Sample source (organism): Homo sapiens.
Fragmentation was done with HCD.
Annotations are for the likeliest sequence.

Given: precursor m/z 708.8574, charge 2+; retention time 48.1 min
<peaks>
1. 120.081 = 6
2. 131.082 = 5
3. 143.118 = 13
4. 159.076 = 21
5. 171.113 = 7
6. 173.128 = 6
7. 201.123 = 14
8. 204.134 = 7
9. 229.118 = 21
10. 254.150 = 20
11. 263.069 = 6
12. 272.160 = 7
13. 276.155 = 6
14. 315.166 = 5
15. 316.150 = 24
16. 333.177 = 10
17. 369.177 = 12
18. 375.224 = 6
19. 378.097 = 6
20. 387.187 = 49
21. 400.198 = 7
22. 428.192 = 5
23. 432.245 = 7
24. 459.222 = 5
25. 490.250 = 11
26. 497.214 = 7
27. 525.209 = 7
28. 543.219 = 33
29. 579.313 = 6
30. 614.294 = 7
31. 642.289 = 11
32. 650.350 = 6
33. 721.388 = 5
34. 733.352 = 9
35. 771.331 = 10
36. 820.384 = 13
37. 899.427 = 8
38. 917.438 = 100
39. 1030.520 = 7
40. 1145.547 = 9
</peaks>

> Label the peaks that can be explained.
917.438,y8
387.187,b4
543.219,internal PSGWD
316.150,internal SID
229.118,internal ID
159.076,b2
254.150,b3-H2O
201.123,internal SI
820.384,y7
369.177,b4-H2O
642.289,internal PSGWDV
490.250,y4
733.352,y6
1145.547,y10
899.427,y8-H2O
1030.520,y9
272.160,b3
579.313,b6-H2O
375.224,y3
173.128,internal SI-CO
276.155,y2
459.222,y8++
428.192,internal PSGW
131.082,a2

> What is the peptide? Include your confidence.
ASIDIPSGWDVEK [0.99]